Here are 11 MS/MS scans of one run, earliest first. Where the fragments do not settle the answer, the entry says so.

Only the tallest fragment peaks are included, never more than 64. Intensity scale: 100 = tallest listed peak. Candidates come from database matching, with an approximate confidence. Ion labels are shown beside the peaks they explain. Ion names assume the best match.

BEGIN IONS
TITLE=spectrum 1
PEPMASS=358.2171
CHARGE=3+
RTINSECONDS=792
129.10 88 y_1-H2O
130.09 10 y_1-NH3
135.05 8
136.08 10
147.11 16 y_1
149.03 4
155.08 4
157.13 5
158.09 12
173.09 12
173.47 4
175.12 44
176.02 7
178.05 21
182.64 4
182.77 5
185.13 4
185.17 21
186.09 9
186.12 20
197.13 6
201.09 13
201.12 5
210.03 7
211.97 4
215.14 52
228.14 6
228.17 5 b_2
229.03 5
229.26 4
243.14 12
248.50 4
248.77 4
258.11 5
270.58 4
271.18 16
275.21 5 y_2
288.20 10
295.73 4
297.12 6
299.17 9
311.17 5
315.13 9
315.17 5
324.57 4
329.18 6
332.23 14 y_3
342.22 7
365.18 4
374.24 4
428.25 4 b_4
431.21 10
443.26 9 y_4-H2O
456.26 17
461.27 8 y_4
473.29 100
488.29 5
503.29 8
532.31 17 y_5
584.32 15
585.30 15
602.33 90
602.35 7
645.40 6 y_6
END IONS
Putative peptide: VKAEIAEGKK - 90%

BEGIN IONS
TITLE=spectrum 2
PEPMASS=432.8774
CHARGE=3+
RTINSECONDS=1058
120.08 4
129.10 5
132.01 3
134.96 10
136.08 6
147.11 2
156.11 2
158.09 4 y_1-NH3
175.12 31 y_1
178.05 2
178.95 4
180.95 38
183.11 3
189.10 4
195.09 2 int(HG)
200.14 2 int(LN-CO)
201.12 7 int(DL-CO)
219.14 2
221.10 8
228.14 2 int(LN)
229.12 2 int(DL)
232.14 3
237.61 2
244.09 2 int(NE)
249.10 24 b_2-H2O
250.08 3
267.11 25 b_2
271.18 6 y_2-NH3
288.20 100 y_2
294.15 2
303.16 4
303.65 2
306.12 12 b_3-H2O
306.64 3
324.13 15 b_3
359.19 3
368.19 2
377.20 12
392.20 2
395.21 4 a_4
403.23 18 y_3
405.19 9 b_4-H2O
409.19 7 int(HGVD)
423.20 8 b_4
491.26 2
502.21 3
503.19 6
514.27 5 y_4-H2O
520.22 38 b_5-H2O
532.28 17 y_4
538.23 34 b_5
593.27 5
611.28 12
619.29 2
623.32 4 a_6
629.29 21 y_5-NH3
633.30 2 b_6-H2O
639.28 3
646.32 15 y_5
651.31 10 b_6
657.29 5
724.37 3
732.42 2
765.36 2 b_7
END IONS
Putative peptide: EHGVDLNEDIR - 99%

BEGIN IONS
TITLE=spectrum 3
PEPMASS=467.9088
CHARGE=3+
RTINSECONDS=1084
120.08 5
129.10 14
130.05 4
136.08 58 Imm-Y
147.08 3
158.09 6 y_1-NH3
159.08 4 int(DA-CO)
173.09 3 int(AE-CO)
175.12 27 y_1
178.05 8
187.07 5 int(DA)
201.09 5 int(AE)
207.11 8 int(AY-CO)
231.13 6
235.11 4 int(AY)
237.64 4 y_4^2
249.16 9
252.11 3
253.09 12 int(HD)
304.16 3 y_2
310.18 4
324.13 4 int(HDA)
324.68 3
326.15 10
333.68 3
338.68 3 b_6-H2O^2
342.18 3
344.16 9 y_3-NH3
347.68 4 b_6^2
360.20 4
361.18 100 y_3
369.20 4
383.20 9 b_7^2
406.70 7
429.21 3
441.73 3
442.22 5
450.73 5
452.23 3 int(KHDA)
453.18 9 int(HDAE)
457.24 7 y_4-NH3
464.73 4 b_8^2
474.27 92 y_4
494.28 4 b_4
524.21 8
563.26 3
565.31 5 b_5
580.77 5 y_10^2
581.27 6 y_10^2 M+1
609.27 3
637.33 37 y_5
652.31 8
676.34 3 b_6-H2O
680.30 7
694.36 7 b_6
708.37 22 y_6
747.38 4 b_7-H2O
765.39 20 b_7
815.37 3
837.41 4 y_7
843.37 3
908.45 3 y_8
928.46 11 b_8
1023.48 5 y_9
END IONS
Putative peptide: IKHDAEAYLGER - 98%

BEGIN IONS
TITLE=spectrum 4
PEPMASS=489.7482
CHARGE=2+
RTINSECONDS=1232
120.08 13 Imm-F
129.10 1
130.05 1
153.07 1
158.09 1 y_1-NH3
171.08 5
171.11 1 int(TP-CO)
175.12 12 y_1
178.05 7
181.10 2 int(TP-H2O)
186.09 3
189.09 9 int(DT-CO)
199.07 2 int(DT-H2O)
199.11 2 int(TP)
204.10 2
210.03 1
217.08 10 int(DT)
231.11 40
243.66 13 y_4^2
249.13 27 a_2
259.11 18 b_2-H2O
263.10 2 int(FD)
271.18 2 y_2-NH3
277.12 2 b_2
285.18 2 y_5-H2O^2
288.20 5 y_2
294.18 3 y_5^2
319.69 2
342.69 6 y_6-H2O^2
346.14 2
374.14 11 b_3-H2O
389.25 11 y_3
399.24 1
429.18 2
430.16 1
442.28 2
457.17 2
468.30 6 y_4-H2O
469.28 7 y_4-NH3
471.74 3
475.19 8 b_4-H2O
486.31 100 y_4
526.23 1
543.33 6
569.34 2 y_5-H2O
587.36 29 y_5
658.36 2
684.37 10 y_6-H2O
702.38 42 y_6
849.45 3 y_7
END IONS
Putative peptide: EFDTPTLR - 99%

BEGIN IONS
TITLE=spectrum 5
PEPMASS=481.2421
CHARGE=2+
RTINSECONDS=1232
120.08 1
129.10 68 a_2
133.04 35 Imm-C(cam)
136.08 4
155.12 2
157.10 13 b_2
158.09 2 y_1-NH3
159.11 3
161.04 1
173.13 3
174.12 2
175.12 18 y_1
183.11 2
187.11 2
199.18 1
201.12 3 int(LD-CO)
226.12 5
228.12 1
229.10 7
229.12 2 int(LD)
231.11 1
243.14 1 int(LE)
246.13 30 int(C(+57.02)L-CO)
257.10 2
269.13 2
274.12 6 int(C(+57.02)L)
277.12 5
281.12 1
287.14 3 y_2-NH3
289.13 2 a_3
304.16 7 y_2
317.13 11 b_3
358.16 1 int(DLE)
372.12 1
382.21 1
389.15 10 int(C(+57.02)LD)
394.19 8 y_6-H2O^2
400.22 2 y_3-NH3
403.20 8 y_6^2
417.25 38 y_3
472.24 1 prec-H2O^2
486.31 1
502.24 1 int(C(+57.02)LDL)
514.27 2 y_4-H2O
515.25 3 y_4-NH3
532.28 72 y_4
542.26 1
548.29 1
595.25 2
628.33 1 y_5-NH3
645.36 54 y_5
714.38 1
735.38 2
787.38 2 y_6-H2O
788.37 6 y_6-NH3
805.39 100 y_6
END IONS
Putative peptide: GVC(+57.02)LDLER - 99%

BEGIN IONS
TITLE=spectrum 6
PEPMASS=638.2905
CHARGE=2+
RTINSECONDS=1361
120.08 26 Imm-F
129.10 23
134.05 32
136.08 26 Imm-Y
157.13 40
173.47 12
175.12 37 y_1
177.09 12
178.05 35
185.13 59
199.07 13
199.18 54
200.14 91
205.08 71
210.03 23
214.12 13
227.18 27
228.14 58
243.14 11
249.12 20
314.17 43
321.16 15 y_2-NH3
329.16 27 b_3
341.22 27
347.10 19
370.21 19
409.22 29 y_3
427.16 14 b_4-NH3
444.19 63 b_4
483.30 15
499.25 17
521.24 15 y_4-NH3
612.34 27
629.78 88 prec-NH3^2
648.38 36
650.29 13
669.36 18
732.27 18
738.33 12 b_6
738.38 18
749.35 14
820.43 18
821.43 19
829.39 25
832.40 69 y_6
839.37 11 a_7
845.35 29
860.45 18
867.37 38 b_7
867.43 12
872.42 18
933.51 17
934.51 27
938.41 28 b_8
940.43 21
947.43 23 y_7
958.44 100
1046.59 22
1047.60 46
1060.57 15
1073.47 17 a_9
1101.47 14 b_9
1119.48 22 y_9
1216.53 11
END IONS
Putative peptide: RGDDFFEAYR - 99%

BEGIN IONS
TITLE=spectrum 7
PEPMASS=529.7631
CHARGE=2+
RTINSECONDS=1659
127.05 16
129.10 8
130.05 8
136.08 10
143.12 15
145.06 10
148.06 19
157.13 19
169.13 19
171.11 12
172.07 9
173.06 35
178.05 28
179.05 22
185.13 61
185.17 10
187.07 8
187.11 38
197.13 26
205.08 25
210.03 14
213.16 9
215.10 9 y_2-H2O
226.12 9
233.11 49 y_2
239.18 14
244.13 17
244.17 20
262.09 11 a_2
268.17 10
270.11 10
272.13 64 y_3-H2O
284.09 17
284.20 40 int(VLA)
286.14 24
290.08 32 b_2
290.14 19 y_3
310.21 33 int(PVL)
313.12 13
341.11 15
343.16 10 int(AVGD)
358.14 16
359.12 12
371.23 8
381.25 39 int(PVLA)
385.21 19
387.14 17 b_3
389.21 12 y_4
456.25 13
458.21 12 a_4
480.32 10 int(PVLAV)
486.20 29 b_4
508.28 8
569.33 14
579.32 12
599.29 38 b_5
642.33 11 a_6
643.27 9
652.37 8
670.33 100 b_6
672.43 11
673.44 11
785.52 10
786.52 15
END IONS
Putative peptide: C(+57.02)EPVLAVGDV - 99%

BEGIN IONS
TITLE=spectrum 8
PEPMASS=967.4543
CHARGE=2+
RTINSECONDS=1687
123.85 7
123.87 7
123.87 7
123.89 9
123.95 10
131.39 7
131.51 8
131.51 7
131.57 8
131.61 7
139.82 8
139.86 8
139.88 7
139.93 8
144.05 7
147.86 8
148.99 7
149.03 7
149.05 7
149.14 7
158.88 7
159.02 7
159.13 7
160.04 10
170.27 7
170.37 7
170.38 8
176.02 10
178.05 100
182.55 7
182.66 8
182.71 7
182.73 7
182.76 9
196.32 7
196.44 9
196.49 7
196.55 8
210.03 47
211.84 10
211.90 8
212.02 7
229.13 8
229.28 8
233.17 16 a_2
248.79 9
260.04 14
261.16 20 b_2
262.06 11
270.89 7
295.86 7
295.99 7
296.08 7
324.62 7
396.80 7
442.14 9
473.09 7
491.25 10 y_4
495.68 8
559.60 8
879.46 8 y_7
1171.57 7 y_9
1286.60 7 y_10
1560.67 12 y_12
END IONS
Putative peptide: IFIC(+57.02)NDYEFQLTQDK - 90%

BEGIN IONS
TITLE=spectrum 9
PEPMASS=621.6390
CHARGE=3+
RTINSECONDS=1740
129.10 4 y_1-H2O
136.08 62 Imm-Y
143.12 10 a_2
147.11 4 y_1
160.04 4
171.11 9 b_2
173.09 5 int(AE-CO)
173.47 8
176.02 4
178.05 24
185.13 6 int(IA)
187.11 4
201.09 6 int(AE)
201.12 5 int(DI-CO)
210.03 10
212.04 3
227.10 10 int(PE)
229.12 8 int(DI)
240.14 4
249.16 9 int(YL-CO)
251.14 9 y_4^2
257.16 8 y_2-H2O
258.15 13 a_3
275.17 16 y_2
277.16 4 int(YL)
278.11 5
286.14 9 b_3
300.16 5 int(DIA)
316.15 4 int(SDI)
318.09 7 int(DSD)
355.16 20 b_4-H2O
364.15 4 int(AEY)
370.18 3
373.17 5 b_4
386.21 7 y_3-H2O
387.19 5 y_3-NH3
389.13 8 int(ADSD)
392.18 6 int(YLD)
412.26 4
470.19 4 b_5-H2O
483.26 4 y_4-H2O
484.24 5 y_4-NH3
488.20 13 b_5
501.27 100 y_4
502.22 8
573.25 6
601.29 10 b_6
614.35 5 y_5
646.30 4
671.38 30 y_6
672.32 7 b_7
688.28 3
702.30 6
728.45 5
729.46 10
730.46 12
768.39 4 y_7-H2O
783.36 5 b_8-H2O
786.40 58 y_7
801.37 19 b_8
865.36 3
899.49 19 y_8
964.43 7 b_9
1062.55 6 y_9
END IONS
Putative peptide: VADSDIAEYLDGLPEQK - 99%

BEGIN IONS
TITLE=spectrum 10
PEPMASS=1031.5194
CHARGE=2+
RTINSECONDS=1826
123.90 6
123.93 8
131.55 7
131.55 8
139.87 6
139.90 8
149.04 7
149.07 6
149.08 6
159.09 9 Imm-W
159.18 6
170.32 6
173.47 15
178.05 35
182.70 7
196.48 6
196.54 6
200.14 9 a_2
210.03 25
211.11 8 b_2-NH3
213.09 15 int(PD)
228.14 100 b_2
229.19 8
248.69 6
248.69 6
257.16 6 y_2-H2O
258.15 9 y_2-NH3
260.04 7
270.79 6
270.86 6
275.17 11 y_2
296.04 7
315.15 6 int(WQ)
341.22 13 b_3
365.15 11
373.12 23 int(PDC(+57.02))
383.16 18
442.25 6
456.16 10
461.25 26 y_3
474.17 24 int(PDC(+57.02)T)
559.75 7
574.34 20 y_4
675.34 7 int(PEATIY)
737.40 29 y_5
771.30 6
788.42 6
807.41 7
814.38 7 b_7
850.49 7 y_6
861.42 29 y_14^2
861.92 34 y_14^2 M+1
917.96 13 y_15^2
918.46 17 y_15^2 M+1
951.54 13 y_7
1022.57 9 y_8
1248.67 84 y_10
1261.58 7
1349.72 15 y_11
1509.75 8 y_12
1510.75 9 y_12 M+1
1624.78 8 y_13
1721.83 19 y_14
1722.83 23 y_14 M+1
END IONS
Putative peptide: INLPDC(+57.02)TPEATIYLWQK - 99%

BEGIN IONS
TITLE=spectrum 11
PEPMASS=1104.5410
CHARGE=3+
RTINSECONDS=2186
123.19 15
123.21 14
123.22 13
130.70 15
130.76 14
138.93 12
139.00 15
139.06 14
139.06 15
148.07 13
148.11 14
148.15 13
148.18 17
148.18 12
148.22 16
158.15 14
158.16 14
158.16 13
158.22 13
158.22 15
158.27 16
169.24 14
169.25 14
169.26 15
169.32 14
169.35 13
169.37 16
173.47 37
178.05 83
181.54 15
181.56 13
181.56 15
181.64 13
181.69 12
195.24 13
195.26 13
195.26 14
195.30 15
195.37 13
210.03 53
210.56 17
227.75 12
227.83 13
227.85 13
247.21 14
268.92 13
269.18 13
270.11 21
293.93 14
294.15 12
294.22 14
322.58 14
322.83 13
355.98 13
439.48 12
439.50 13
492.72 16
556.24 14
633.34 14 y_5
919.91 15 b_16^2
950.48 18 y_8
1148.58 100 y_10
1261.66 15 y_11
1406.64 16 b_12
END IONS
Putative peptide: EGIFNFHEGFIDPGDYVIIPTPGYPPYTR - 60% / something unlisted - 40%

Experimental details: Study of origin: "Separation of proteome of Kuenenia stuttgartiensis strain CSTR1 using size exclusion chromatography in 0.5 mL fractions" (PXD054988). Sampled organism(s): Candidatus Kuenenia stuttgartensis. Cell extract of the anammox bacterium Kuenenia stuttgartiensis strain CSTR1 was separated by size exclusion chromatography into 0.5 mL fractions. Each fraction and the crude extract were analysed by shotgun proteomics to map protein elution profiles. Conditions of this sample: run type: fraction series; strain: CSTR1; material: cell extract; extract: size exclusion fraction F17 (0.5 mL); fraction: F17. The proteins underwent trypsin digestion. Fragmentation by HCD; spectra measured on Orbitrap Fusion.